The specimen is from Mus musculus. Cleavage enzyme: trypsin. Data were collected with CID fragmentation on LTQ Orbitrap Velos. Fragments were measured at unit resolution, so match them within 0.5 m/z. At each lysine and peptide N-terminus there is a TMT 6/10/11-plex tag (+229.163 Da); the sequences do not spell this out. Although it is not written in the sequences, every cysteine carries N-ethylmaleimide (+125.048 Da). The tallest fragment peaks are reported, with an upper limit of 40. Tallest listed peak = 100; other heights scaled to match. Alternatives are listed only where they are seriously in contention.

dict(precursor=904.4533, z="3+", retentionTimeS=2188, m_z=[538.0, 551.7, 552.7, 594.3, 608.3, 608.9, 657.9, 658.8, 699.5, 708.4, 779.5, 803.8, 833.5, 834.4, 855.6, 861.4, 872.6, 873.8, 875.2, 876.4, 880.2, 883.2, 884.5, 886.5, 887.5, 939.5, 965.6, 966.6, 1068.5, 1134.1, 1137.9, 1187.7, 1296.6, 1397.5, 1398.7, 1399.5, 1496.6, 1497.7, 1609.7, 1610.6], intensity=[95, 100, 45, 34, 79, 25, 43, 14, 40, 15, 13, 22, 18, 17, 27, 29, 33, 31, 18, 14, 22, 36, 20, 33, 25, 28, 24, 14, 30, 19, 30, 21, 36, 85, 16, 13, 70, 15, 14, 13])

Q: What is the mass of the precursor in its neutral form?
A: 2710.338 Da, the result of (m/z minus 1.00728) times 3.

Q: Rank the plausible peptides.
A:
#1 VLHEAEGHIVTCETNTGEVYR | 0.99

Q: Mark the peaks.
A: b8²⁺ 551.7 | b9²⁺ 608.3 | b10²⁺ 657.9 | y11²⁺ 699.5 | b4 or b11²⁺ 708.4 | b5 779.5 | y8 939.5 | b7 965.6 | b7 iso1 966.6 | y9 1068.5 | b18²⁺ 1137.9 | b19²⁺ or a9 1187.7 | y10 1296.6 | y11 1397.5 | y11 iso1 1398.7 | y12 1496.6 | y12 iso1 1497.7 | y13 1609.7 | y13 iso1 1610.6